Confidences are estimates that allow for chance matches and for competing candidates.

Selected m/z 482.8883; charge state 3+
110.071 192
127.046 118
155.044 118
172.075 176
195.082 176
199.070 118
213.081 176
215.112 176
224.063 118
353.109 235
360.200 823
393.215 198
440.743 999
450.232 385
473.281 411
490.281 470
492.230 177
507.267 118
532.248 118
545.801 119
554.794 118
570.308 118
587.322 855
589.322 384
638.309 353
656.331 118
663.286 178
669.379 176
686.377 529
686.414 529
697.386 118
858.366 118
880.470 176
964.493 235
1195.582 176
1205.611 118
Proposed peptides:
1. GNS[Phospho]EVGHVNLGAGR, probability 99%
Mods: phosphorylation on S3
Elemental formula: C55H92N21O23P
Precursor error: +1.3 ppm
Matched intensity: 56%
Cleavages seen: 7 of 13
Protein match: 2,3-bisphosphoglycerate-independent phosphoglycerate mutase (gpmI, Q8XDE9)
Position in protein: 62-75
Termini: one end was not made by the enzyme
Order not shown by the fragments: G1-N2, G6-V8, G11-R14
Interpreted peaks:
imm. H	110.071
b2-NH3	155.044
b2	172.075
y2-NH3	215.112
y4	360.200
y9²⁺	440.743
parent-H3PO4³⁺	450.232
y5	473.281
y10²⁺	490.281
y11-H2O²⁺	545.801
y11²⁺	554.794
y6-NH3	570.308
y6	587.322
b7-H3PO4	663.286
y7-NH3	669.379
y9	880.470

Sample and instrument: The sample under study is from Escherichia coli. The sample: extract: phosphopeptide enrichment. Protein cleavage by trypsin. The peptides were measured on TripleTOF 5600.